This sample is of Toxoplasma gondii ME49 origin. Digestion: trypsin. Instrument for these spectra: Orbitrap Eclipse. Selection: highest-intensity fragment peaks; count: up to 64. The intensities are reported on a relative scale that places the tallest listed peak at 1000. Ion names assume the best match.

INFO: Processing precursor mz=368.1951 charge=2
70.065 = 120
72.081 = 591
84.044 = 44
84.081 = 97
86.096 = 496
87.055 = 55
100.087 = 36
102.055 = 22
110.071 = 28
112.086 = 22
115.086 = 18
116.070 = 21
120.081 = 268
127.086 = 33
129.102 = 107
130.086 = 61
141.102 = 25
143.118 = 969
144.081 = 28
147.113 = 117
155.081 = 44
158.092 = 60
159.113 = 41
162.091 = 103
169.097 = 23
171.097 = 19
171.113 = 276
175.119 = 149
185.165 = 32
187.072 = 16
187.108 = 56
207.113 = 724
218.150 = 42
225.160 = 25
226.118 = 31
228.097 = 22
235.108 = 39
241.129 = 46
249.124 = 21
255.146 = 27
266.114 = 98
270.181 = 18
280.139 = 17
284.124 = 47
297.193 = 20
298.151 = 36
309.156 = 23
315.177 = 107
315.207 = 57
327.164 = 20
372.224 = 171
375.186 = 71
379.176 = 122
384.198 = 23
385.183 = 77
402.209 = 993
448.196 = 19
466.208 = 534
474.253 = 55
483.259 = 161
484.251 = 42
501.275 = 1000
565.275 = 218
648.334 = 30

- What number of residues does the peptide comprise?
  7 residues in total.

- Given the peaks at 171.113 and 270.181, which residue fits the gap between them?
  The separation is 99.068, consistent with valine (V) at residue mass 99.068.

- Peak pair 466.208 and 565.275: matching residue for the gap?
  Here the gap is 99.067, a match for valine (V) with its residue mass of 99.068.

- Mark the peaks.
  175.119: y(1) +R; 379.176: y(3) +GM(ox); 466.208: y(4) +S; 565.275: y(5) +V; 171.113: b(2) +GL; 270.181: b(3) +V; 158.092: y(1)-17; 315.177: y(3)-64; 402.209: y(4)-64; 448.196: y(4)-18; 501.275: y(5)-64; 143.118: a(2); 72.081: V immonium; 86.096: L/I immonium; 112.086: R-17 immonium

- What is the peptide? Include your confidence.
  GLVSGM(ox)R - firm